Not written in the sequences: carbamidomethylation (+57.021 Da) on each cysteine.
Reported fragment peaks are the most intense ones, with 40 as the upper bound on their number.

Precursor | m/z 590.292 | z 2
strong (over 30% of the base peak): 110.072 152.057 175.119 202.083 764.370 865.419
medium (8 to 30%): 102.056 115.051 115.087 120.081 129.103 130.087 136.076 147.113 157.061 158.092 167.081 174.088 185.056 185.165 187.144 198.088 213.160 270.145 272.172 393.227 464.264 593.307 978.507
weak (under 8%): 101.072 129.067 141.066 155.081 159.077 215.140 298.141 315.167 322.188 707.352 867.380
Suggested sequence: SNLTGNEAAFR
Confidence: high, 99%
Mods: none
Chemical formula: C49H78N16O18
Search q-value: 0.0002
Precursor neutral mass: 1178.569 Da
Annotation: 175.119: y1 +R | 322.188: y2 +F | 393.227: y3 +A | 464.264: y4 +A | 593.307: y5 +E | 707.352: y6 +N | 764.370: y7 +G | 865.419: y8 +T | 978.507: y9 +L | 202.083: b2 +SN | 315.167: b3 +L | 158.092: y1-17 | 185.056: b2-17 | 298.141: b3-17 | 174.088: a2 | 141.066: internal-TG-18 | 159.077: internal-TG | 187.144: internal-LT-28 | 215.140: internal-LT | 102.056: immonium E | 120.081: immonium F

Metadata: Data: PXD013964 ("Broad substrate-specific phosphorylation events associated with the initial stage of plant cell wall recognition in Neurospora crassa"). This sample is of Neurospora crassa origin. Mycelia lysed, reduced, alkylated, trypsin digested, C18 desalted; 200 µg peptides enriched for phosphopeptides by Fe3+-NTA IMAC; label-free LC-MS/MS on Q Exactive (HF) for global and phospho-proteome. Conditions of this sample: strain: FGSC 2489; genotype: wild type; medium: Vogel's salts, pre-grown on 2% sucrose; treatment: glucomannodextrins; dose: 2 mM; time: 2 minute; extract: IMAC phosphopeptide enrichment. Digestion enzyme: trypsin.